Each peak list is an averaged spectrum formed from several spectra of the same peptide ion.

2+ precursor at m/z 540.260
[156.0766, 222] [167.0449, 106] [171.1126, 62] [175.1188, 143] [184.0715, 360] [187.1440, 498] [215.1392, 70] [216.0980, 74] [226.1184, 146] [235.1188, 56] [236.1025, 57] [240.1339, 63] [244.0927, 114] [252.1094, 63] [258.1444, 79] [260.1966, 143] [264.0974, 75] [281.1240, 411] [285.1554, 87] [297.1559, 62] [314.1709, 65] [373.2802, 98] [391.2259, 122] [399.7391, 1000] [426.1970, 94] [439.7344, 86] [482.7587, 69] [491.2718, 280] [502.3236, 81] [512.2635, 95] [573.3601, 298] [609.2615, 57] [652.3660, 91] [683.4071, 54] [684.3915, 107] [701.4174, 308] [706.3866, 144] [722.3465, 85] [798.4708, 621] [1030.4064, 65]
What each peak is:
260.1966  y2
373.2802  y3
502.3236  y4
573.3601  y5
701.4174  y6
798.4708  y7
399.7391  y7 2+
683.4071  y6-H2O
684.3915  y6-NH3
391.2259  y7-NH3 2+
184.0715  b2-H3PO4
281.1240  b3-H3PO4
609.2615  b6-H3PO4
722.3465  b7-H3PO4
491.2718  prec-H3PO4 2+
226.1184  internal PQ
297.1559  internal PQA
314.1709  internal AEL
426.1970  internal PQAE
652.3660  internal PQAELI
Sequence: S(ph)NPQAELIK 99%
Modifications: phosphorylation on S1
Matched intensity: 67%
Source protein: Glutamate 5-kinase (proB, P0A7B5)
Location: 181-189

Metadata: Sample organism: Escherichia coli. Tandem mass spectra were obtained by HCD.